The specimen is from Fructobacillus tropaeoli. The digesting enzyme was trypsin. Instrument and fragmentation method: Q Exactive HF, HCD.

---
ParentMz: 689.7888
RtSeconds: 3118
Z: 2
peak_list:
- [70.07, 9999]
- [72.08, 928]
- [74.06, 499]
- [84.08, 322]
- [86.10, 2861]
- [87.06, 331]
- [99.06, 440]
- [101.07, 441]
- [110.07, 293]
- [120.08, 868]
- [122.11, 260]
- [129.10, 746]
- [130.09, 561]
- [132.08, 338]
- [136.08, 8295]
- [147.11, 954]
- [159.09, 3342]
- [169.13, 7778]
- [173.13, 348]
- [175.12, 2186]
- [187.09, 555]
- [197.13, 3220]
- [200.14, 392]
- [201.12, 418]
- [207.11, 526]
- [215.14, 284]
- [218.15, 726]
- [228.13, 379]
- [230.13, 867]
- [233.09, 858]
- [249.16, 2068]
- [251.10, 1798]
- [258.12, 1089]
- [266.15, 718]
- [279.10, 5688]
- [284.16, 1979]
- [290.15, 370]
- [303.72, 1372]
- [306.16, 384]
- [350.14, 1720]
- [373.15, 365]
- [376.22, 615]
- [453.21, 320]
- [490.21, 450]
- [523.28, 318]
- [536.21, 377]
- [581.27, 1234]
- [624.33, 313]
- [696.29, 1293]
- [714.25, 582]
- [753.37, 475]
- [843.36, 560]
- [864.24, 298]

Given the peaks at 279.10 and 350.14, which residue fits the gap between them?
Here the gap is 71.04, a match for alanine (A) with its residue mass of 71.04.

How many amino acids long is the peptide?
Residue count: 10.

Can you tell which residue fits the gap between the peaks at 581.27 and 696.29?
The difference is 115.02, which corresponds to aspartate (D), residue mass 115.03.

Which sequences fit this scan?
YDAWFDQYDR
ID confidence: 99%
Alternative assignments: none in contention

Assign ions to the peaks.
y1+ +R = 175.12, y2+ +D = 290.15, y3+ +Y = 453.21, y4+ +Q = 581.27, y5+ +D = 696.29, y6+ +F = 843.36, b2+ +YD = 279.10, b3+ +A = 350.14, b4+ +W = 536.21, a2+ = 251.10, int(DAW) = 373.15, imm Q = 101.07, imm F = 120.08, imm Y = 136.08, imm W = 159.09

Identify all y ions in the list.
y1, y2, y3, y4, y5 and y6.

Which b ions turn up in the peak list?
b2, b3 and b4.

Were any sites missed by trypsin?
None.